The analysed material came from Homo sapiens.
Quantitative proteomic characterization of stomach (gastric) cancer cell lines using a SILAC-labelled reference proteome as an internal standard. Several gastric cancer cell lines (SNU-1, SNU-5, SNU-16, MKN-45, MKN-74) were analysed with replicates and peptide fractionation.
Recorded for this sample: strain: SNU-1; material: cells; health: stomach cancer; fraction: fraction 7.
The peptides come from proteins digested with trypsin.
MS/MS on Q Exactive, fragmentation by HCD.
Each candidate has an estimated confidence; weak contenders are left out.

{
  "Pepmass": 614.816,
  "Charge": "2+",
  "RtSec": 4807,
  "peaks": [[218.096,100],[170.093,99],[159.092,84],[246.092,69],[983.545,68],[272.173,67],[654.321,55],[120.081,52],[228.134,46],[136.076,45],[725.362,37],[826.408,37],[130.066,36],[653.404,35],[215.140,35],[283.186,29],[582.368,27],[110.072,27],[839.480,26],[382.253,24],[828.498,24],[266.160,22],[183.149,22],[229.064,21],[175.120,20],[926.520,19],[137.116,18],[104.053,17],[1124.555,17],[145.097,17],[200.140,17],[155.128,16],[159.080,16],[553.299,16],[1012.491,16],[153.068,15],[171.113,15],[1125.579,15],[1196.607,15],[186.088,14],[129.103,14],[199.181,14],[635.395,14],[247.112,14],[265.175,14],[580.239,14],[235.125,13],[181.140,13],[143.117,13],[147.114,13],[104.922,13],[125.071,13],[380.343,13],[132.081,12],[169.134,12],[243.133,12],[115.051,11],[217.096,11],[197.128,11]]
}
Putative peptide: NMGSWASLVQK(+8), confident, 99%
Molecular formula: C47[13C]6H85N13[15N]2O16S; Calculated mass: 1227.6161 Da; Intensity explained: 38%; Protein: Bromodomain-containing protein 4 (BRD4, O60885); Organism: Homo sapiens; Observed mass: 1227.617 Da; Residues the ladder does not order: N1-M2, S7-L8
Labelled peaks: {"104.053": "Imm-M", "137.116": "y1-H2O", "155.128": "y1", "159.092": "Imm-W", "218.096": "a2", "229.064": "b2-NH3", "246.092": "b2", "265.175": "y2-H2O", "266.160": "y2-NH3", "283.186": "y2", "382.253": "y3", "582.368": "y5", "635.395": "y6-H2O", "653.404": "y6", "839.480": "y7", "926.520": "y8", "983.545": "y9"}